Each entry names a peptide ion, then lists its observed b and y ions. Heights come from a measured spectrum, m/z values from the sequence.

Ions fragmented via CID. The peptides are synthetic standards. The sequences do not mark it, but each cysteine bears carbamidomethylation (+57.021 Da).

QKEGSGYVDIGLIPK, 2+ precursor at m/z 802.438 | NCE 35
m=244.17;h=42.8 (y2)
m=357.25;h=14.3 (y3)
m=527.36;h=28.6 (y5)
m=640.44;h=100.0 (y6)
m=738.41;h=14.3 (y14^2)
m=750.34;h=14.3 (b7)
m=755.47;h=28.6 (y7)
m=854.53;h=28.6 (y8)
m=964.44;h=42.8 (b9)
m=1017.60;h=14.3 (y9)
m=1074.62;h=28.6 (y10)
m=1218.67;h=42.8 (y12)
m=1347.72;h=57.1 (y13)
m=1360.71;h=85.7 (b13)

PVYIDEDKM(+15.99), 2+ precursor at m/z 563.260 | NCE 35
m=166.05;h=2.0 (y1)
m=197.13;h=17.0 (b2)
m=294.15;h=4.0 (y2)
m=360.19;h=22.0 (b3)
m=409.18;h=7.0 (y3)
m=465.20;h=3.0 (y7^2)
m=473.28;h=9.0 (b4)
m=480.74;h=2.0 (b8^2)
m=514.73;h=3.0 (y8^2)
m=538.22;h=11.0 (y4)
m=588.30;h=10.0 (b5)
m=653.24;h=32.0 (y5)
m=717.35;h=4.0 (b6)
m=766.33;h=30.0 (y6)
m=832.37;h=9.0 (b7)
m=929.39;h=100.0 (y7)
m=960.47;h=15.0 (b8)
m=1028.46;h=6.0 (y8)

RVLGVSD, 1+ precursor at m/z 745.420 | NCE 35
m=221.08;h=2.0 (y2)
m=256.18;h=7.0 (b2)
m=369.26;h=13.0 (b3)
m=426.28;h=12.0 (b4)
m=490.25;h=4.0 (y5)
m=525.35;h=20.0 (b5)
m=589.32;h=5.0 (y6)
m=612.38;h=100.0 (b6)

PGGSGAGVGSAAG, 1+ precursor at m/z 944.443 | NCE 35
m=299.14;h=2.9 (b4)
m=305.15;h=2.9 (y4)
m=356.16;h=4.3 (b5)
m=427.19;h=15.9 (b6)
m=461.24;h=2.9 (y6)
m=484.22;h=5.8 (b7)
m=518.26;h=24.6 (y7)
m=583.28;h=69.6 (b8)
m=589.29;h=10.1 (y8)
m=640.30;h=23.2 (b9)
m=646.32;h=7.2 (y9)
m=727.34;h=14.5 (b10)
m=733.35;h=4.3 (y10)
m=790.37;h=14.5 (y11)
m=798.37;h=62.3 (b11)
m=847.39;h=15.9 (y12)
m=869.41;h=100.0 (b12)